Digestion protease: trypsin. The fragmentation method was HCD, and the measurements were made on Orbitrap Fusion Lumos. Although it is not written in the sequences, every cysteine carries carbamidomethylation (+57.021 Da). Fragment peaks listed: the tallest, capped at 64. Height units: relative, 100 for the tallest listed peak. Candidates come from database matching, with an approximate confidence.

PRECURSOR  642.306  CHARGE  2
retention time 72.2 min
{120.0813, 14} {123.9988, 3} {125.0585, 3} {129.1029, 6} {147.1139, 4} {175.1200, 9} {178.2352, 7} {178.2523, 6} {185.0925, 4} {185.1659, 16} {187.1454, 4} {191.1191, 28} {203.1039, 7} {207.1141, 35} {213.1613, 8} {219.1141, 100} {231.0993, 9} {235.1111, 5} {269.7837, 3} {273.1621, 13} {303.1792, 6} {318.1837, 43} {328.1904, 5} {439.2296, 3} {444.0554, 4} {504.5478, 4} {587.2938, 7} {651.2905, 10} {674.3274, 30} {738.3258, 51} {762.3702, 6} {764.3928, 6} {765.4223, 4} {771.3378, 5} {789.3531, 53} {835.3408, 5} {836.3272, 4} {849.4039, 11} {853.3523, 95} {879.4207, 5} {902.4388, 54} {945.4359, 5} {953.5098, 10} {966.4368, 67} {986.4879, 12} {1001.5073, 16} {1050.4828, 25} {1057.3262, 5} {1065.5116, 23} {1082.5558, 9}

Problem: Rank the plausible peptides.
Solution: FAVIDSSNM(ox)AGR
Conf.: 99%
Competing matches: none

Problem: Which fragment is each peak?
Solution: imm F (120.08), y1 (175.12), internal VI-CO (185.17), a2 (191.12), internal VI (213.16), b2 (219.11), y3 (303.18), b3 (318.18), internal VID (328.19), y6-CH4SO (587.29), y6 (651.29), y7-CH4SO (674.33), y7 (738.33), y8-CH4SO (789.35), y8-H2O (835.34), y8-NH3 (836.33), y8 (853.35), y9-CH4SO (902.44), y9 (966.44), y10-CH4SO (1001.51), y10 (1065.51)

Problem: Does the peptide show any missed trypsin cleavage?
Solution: Zero.

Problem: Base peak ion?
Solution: What appears at m/z 219.1141 is b2, namely the first 2 residues (FA), charge 1+.

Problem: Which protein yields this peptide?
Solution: Chromatin target of PRMT1 protein C-terminal domain-containing protein (aly-3, Q21559), residues 144 to 155.

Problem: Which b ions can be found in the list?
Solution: b2 and b3.